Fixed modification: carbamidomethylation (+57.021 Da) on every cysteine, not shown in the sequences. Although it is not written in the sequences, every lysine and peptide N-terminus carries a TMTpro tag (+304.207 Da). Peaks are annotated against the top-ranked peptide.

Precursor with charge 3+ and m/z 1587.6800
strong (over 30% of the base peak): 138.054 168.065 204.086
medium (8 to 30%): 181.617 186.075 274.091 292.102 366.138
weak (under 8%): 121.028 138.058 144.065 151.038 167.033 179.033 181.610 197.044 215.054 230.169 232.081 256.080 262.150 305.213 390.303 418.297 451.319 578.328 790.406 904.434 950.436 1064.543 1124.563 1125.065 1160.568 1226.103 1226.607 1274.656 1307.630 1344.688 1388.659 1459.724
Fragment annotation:
y2 +SR	262.150
b1 +L	418.297
b2 +C	578.328
b4 +PD	790.406
b5 +C	950.436
b7 +PL	1160.568
b9 +LA	1344.688
a1	390.303
oxonium HexNAc fragment	138.054
oxonium HexNAc fragment	144.065
oxonium HexNAc-2H2O	168.065
oxonium HexNAc-H2O	186.075
oxonium HexNAc	204.086
oxonium NeuAc-H2O	274.091
oxonium NeuAc	292.102
oxonium HexHexNAc	366.138
Y1^2+	1124.563
Y2^2+	1226.103
intact tag	305.213
Y1^2+ isotope	1125.065
Y2^2+ isotope	1226.607
Proposed peptide: LCPDCPLLAPLNDSR with an N-glycan of about 2716 Da, composition not settled [very likely]

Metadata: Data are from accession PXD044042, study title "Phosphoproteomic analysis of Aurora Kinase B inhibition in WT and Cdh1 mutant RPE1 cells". Source organism: Homo sapiens. Sample details: strain: RPE1; material: cells; tmt mix: wild type and Cdh1 mutant, barasertib and untreated. The enzyme used for digestion was trypsin. How were the spectra acquired? On Orbitrap Eclipse, using HCD.